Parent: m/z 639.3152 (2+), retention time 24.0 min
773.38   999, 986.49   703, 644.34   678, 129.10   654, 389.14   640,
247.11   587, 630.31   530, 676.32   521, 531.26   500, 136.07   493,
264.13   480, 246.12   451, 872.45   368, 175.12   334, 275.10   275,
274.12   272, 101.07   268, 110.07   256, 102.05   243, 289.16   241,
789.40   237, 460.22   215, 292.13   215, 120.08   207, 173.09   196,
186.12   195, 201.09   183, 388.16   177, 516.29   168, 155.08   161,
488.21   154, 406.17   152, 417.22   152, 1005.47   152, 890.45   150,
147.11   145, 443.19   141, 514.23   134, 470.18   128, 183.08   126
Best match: unidentified
Neutral mass: 1276.616 Da

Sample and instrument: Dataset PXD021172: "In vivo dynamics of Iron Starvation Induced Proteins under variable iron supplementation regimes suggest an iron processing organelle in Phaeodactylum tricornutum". The sample under study is from Phaeodactylum tricornutum. Conditions of this sample: material: cells. Enzyme used for proteolysis: trypsin. The peptides were measured on Q Exactive Plus.